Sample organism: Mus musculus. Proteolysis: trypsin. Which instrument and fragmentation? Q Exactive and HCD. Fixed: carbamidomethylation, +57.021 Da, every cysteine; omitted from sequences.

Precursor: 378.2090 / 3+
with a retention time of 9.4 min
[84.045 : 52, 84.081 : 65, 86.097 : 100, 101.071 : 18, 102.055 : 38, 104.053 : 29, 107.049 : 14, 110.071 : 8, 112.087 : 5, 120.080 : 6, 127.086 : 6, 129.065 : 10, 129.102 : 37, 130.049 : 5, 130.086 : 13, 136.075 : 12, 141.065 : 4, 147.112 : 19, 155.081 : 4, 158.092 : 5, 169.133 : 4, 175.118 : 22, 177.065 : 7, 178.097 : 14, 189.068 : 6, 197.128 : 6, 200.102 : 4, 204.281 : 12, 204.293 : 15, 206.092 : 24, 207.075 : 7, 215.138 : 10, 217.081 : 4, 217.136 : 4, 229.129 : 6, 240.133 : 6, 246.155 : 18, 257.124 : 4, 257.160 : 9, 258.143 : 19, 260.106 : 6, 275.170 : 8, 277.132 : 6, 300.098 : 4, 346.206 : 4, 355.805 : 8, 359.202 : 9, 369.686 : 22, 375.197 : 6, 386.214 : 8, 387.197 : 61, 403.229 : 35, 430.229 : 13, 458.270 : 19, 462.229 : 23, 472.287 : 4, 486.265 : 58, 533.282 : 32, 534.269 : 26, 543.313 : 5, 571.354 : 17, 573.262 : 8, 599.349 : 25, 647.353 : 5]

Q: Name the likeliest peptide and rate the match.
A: RTEVLMGAQK (0.99)

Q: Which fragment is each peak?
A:
84.045,immonium E-H2O
84.081,immonium K-NH3
86.097,immonium L/I
101.071,immonium Q
102.055,immonium E
104.053,immonium M
112.087,immonium R-NH3
129.102,y1-H2O
130.086,y1-NH3
147.112,y1
257.124,GAQ internal
257.160,y2-H2O
258.143,y2-NH3
260.106,MGA internal
275.170,y2
346.206,y3
359.202,a3
387.197,b3
403.229,y4
458.270,a4
486.265,b4
534.269,y5
571.354,a5
599.349,b5
647.353,y6
Likely also present: KVSDLESEAR (3+), giving y1 175.118, y2 246.155, y3 375.197, b4 430.229, y4 462.229, b5 543.313